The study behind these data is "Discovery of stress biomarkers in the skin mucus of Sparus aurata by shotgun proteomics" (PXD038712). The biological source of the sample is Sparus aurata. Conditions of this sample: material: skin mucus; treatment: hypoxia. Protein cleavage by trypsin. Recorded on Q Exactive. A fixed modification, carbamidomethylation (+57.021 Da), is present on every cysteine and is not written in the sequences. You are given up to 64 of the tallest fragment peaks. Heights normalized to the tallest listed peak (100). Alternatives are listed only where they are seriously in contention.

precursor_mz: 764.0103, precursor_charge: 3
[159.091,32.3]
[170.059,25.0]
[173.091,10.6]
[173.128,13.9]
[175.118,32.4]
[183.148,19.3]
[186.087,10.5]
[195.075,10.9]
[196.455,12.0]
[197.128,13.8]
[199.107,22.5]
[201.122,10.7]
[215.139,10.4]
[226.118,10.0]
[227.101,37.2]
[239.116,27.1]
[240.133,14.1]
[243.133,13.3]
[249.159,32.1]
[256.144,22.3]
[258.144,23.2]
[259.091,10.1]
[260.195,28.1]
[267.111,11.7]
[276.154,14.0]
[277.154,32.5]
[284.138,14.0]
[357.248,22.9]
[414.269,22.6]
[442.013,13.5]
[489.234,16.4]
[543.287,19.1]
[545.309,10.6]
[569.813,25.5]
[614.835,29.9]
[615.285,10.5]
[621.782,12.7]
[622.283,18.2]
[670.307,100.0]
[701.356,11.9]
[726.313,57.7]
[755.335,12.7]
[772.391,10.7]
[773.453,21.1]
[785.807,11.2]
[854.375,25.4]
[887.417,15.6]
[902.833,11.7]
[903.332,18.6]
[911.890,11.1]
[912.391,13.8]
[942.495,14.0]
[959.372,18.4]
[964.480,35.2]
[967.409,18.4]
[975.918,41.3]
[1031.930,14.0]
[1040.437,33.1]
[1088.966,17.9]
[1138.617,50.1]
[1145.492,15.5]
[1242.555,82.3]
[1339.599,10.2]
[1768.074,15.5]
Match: LPEQDGRDCESDQEEEILK (probable)
Mods: only the fixed ones
Calculated mass: 2289.0067 Da
Precursor error: +1.0 ppm
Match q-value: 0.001
Peak annotations: 183.148 is a2, 260.195 is y2, 622.283 is b6-H2O, 726.313 is y18³⁺, 854.375 is y14²⁺, 911.890 is y15²⁺, 912.391 is y15²⁺ 13C, 959.372 is b16²⁺, 967.409 is y16-NH3²⁺, 975.918 is y16²⁺, 1031.930 is y17-NH3²⁺, 1040.437 is y17²⁺, 1088.966 is y18²⁺